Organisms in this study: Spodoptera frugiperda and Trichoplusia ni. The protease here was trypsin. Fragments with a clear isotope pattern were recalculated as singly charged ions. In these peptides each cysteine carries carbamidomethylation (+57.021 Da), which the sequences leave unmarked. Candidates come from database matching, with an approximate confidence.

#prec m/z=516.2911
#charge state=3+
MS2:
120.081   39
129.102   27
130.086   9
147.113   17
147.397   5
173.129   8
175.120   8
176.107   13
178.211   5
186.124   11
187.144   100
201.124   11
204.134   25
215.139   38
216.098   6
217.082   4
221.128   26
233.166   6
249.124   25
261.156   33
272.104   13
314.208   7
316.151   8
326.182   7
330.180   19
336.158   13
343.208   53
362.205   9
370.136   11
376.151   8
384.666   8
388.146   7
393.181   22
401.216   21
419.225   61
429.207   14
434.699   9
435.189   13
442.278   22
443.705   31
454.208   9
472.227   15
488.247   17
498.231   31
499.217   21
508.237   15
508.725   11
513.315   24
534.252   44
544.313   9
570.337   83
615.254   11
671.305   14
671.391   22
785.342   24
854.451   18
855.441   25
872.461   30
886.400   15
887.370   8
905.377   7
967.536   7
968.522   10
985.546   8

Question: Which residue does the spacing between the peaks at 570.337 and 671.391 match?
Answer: A residue mass of 101.048, that of threonine (T), matches the observed gap of 101.054.

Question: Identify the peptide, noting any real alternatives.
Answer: TIVTFLSNTGAVPAR, 99%

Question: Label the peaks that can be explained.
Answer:
* 175.120 = y1
* 343.208 = y3
* 442.278 = y4
* 513.315 = y5
* 570.337 = y6
* 671.391 = y7
* 872.461 = y9
* 985.546 = y10
* 215.139 = b2
* 314.208 = b3
* 326.182 = y3-NH3
* 854.451 = y9-H2O
* 855.441 = y9-NH3
* 967.536 = y10-H2O
* 968.522 = y10-NH3
* 544.313 = b5-H2O
* 187.144 = a2
* 173.129 = VT-CO internal
* 201.124 = VT internal
* 216.098 = NT internal
* 221.128 = TF-CO internal
* 249.124 = TF internal
* 362.205 = TFL internal
* 120.081 = immonium F

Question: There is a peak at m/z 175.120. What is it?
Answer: The peak at m/z 175.120 is y1: the last residue (R), charge 1+.

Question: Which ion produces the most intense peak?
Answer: m/z 187.144: a2, the first 2 residues (TI), charge 1+, minus CO.